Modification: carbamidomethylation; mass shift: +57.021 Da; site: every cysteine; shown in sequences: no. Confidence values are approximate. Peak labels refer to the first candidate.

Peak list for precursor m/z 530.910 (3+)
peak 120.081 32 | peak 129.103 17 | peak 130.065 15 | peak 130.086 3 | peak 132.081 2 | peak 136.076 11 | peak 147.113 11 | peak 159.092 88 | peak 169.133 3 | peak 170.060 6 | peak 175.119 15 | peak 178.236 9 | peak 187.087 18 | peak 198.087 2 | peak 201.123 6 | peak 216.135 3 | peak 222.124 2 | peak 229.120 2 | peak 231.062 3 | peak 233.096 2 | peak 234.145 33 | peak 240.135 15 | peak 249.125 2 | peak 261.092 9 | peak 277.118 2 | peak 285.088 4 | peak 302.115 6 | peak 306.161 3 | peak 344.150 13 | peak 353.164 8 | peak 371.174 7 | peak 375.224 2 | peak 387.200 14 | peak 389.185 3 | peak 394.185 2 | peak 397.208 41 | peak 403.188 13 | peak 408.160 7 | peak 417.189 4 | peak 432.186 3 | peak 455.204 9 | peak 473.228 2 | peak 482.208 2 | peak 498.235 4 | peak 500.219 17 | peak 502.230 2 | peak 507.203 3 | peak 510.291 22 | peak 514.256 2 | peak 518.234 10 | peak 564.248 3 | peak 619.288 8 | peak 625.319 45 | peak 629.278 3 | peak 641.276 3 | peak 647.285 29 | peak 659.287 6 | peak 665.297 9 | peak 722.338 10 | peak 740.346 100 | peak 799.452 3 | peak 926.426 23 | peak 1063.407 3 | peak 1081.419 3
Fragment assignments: {"y1": 147.11, "y2": 234.15, "y3": 397.21, "y4": 510.29, "y5": 625.32, "y6": 740.35, "y7": 926.43, "b3": 389.19, "b4": 518.23, "b5": 665.30, "y1-H2O": 129.10, "y1-NH3": 130.09, "y2-H2O": 216.14, "y6-H2O": 722.34, "y7-NH3++": 455.20, "b2-H2O": 240.14, "b3-H2O": 371.17, "b4-H2O": 500.22, "b5-H2O": 647.29, "b6-H2O++": 417.19, "internal-DL-CO": 201.12, "internal-DL": 229.12, "internal-DD": 231.06, "internal-ME-CO": 233.10, "internal-EF-CO": 249.13, "internal-ME": 261.09, "internal-EF": 277.12, "internal-WD": 302.12, "internal-MEF": 408.16, "immonium F": 120.08, "immonium Y": 136.08, "immonium W": 159.09}
Likeliest peptide: EKMEFWDDLYSK, 0.99
Modifications: none | Elemental formula: C73H103N15O23S | Cleavages seen: 9 of 11 | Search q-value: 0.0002 | Organism: Trichoplusia ni

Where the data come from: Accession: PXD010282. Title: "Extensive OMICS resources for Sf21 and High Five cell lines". Species listed for the study: Spodoptera frugiperda and Trichoplusia ni. Sample conditions: strain: High Five; material: cells; extract: tryptic peptides, high pH reversed-phase prefractionated; method: MaxQuant Andromeda peak list, HCD FTMS. Digestion enzyme: trypsin. Charge deconvolution was applied to those fragments whose charge was readable.